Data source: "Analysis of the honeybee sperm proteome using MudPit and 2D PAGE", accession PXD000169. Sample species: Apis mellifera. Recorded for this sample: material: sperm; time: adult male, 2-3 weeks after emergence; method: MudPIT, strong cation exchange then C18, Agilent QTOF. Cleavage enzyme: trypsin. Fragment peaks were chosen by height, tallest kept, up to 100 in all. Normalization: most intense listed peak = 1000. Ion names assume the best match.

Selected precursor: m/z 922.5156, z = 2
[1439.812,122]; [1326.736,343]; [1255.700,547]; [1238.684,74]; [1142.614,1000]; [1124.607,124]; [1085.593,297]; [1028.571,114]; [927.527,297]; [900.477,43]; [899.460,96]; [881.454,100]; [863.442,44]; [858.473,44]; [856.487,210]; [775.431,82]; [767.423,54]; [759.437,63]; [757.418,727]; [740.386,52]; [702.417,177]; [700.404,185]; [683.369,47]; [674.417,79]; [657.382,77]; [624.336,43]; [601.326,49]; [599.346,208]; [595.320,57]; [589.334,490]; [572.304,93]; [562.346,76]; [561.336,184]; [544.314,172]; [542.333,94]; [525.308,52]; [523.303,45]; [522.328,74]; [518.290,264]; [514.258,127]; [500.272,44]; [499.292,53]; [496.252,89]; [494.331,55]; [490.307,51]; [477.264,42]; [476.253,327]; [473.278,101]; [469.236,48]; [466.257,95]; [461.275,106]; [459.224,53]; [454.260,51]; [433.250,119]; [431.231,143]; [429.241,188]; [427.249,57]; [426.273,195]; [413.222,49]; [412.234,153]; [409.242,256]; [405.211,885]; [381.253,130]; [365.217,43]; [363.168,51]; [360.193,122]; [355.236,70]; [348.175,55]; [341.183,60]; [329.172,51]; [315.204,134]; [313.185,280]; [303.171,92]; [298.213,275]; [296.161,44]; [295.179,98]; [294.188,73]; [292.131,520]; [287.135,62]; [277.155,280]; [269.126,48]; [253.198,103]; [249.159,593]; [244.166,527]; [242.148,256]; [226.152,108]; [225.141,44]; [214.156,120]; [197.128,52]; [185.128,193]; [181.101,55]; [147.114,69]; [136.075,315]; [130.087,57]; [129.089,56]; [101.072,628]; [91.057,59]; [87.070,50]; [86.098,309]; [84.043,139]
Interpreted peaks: 147.114 -> y1 +K; 244.166 -> y2 +P; 315.204 -> y3 +A; 429.241 -> y4 +N; 542.333 -> y5 +L; 599.346 -> y6 +G; 700.404 -> y7 +T; 757.418 -> y8 +G; 856.487 -> y9 +V; 927.527 -> y10 +A; 1028.571 -> y11 +T; 1085.593 -> y12 +G; 1142.614 -> y13 +G; 1255.700 -> y14 +L; 1326.736 -> y15 +A; 1439.812 -> y16 +L; 277.155 -> b2 +LY; 405.211 -> b3 +Q; 518.290 -> b4 +L; 589.334 -> b5 +A; 702.417 -> b6 +L; 759.437 -> b7 +G; 130.087 -> y1-NH3; 226.152 -> y2-H2O; 525.308 -> y5-NH3; 683.369 -> y7-NH3; 740.386 -> y8-NH3; 1124.607 -> y13-H2O; 1238.684 -> y14-NH3; 775.431 -> y17-H2O^2+; 572.304 -> b5-NH3; 900.477 -> b9-NH3; 249.159 -> a2; 490.307 -> a4; 561.336 -> a5; 674.417 -> a6; 185.128 -> internal LA; 214.156 -> internal QL-CO; 242.148 -> internal QL; 287.135 -> internal GGTA; 292.131 -> internal YQ; 298.213 -> internal LAL; 313.185 -> internal QLA; 355.236 -> internal LALG; 426.273 -> internal QLAL; 476.253 -> internal YQLA; 84.043 -> imm(Q-NH3); 86.098 -> imm(L/I); 101.072 -> imm(Q); 136.075 -> imm(Y); 477.264 -> internal YQLA M+1; 562.346 -> a5 M+1
Putative peptide: LYQLALGGTAVGTGLNAPK
Estimated confidence: 99%
Mods: none; Molecular formula: C83H138N22O25; Calculated mass: 1843.0203 Da; Share of listed intensity explained: 77%; Order taken from the database: L1-Y2